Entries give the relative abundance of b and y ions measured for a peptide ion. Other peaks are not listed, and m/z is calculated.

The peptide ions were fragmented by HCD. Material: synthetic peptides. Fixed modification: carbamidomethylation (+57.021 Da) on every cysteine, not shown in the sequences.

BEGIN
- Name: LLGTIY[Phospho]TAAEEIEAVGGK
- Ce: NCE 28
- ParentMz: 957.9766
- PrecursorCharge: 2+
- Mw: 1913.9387
#m/e  Height  ion
147.113  50  y1
227.175  260  b2
261.156  579  y3
284.197  90  b3
360.224  180  y4
385.245  280  b4
431.261  240  y5
560.304  290  y6
673.388  130  y7
741.358  60  b6
765.858  60  y14^2+
802.430  180  y8
842.406  60  b7
901.435  90  y17^2+
913.443  70  b8
931.473  400  y9
1002.510  599  y10
1073.547  440  y11
1174.595  679  y12
1417.625  999  y13
1530.709  280  y14
1688.778  210  y16
END

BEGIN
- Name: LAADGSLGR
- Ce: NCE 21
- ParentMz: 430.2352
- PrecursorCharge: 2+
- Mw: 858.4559
#m/e  Height  ion
185.128  519  b2
232.140  20  y2
256.166  90  b3
338.175  40  y7^2+
345.224  30  y3
371.193  60  b4
373.693  40  y8^2+
432.257  30  y4
489.278  190  y5
604.305  270  y6
675.342  999  y7
746.379  260  y8
END

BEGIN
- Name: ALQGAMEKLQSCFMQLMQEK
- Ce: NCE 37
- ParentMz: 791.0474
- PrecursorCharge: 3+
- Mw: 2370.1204
#m/e  Height  ion
147.113  410  y1
185.128  689  b2
276.155  460  y2
313.187  260  b3
370.208  90  b4
404.214  390  y3
441.246  100  b5
535.254  999  y4
648.339  689  y5
776.397  519  y6
835.907  200  y13^2+
907.438  599  y7
942.508  80  b9
1029.978  90  y17^2+
1054.506  260  y8
1157.598  60  b11
1214.537  210  y9
1301.569  539  y10
1429.627  220  y11
1542.711  210  y12
END

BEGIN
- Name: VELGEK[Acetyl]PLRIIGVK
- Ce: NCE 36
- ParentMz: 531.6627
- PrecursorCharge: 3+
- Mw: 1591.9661
#m/e  Height  ion
147.113  350  y1
229.118  709  b2
246.181  80  y2
303.203  280  y3
342.202  20  b3
416.287  100  y4
448.308  160  y8^2+
529.371  30  y5
533.361  390  y9^2+
597.882  120  y10^2+
626.393  959  y11^2+
682.935  849  y12^2+
685.472  80  y6
747.456  210  y13^2+
798.556  50  y7
895.609  999  y8
1065.714  130  y9
1194.757  40  y10
1251.778  110  y11
1347.799  30  b12
END

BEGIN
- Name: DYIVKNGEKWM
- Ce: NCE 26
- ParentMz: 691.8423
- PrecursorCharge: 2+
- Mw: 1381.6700
#m/e  Height  ion
150.058  143  y1
279.098  761  b2
336.138  619  y2
392.182  761  b3
446.721  95  y7^2+
464.233  143  y3
491.250  238  b4
496.255  143  y8^2+
552.797  476  y9^2+
617.317  999  b10^2+
634.329  333  y10^2+
650.297  95  y5
733.388  95  b6
764.340  285  y6
892.435  523  y7
919.452  190  b8
991.503  571  y8
1047.547  571  b9
1104.587  143  y9
END

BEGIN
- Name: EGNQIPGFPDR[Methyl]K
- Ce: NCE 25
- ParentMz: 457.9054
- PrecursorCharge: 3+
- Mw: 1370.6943
#m/e  Height  ion
265.158  110  y4^2+
301.114  10  b3
317.230  30  y2
338.692  30  y5^2+
367.203  40  y6^2+
415.730  999  y7^2+
429.173  30  b4
432.257  10  y3
472.272  140  y8^2+
529.309  270  y4
536.301  10  y9^2+
542.257  30  b5
593.322  20  y10^2+
621.833  20  y11^2+
676.378  30  y5
696.331  40  b7
733.399  70  y6
830.452  150  y7
END

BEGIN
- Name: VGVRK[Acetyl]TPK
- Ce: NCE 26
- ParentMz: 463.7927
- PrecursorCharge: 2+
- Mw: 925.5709
#m/e  Height  ion
147.113  160  y1
157.097  20  b2
244.166  769  y2
342.214  70  b6^2+
385.748  20  y6^2+
390.740  40  b7^2+
412.267  20  b4
414.259  160  y7^2+
582.372  70  b5
671.420  110  y5
683.420  999  b6
827.510  90  y7
END

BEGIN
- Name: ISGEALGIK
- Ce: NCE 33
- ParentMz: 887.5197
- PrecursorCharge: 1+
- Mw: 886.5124
#m/e  Height  ion
147.113  310  y1
201.123  100  b2
258.145  60  b3
260.197  130  y2
317.218  999  y3
387.187  230  b4
430.302  809  y4
458.225  759  b5
501.340  569  y5
571.309  150  b6
628.330  639  b7
630.382  80  y6
687.404  250  y7
741.414  180  b8
774.436  290  y8
END

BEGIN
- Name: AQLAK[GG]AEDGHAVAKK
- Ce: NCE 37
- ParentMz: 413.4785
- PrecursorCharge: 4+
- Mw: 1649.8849
#m/e  Height  ion
147.113  559  y1
200.103  999  b2
275.208  240  y2
313.187  180  b3
327.208  110  y6^2+
346.245  290  y3
355.719  160  y7^2+
384.224  40  b4
413.233  210  y8^2+
445.313  230  y4
477.754  100  y9^2+
513.272  380  y10^2+
516.350  500  y5
626.362  20  b5
634.341  60  y11^2+
653.409  80  y6
710.431  150  y7
825.458  200  y8
826.442  90  b7
954.500  140  y9
1025.537  260  y10
END

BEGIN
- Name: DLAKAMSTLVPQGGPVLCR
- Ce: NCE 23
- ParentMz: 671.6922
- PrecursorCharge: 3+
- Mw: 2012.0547
#m/e  Height  ion
229.118  10  b2
466.250  60  b9^2+
492.258  999  y9^2+
515.784  50  b10^2+
541.792  40  y10^2+
630.328  10  b6
644.355  20  y5
701.376  20  y6
758.398  50  y7
818.408  40  b8
886.456  20  y8
931.492  100  b9
983.509  200  y9
1030.560  180  b10
END

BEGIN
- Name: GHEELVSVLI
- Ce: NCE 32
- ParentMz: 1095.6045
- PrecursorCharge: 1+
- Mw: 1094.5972
#m/e  Height  ion
195.088  390  b2
324.130  480  b3
453.173  949  b4
566.257  999  b5
665.325  669  b6
752.357  360  b7
851.426  230  b8
964.510  130  b9
END

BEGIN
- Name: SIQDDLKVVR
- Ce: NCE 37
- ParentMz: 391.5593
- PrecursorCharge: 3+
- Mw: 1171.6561
#m/e  Height  ion
175.119  649  y1
201.123  180  b2
251.179  80  y4^2+
274.187  350  y2
307.721  140  y5^2+
365.235  50  y6^2+
373.256  999  y3
422.748  40  y7^2+
501.351  869  y4
614.435  330  y5
729.462  270  y6
844.489  170  y7
972.547  20  y8
END

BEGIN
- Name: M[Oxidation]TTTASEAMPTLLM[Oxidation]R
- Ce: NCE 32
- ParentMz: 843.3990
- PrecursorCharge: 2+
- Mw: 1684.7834
#m/e  Height  ion
175.119  140  y1
249.090  779  b2
322.154  90  y2
350.138  90  b3
435.238  110  y3
451.186  60  b4
522.223  60  b5
548.323  50  y4
649.370  50  y5
746.423  999  y6
809.335  40  b8
877.463  340  y7
948.501  430  y8
1077.543  260  y9
1164.575  659  y10
1235.612  340  y11
1336.660  260  y12
1437.708  110  y13
END

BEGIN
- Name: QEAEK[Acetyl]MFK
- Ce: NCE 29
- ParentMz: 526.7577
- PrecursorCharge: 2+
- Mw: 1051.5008
#m/e  Height  ion
147.113  689  y1
258.108  170  b2
294.181  579  y2
425.222  519  y3
458.188  90  b4
595.327  749  y4
724.370  539  y5
795.407  999  y6
924.450  180  y7
END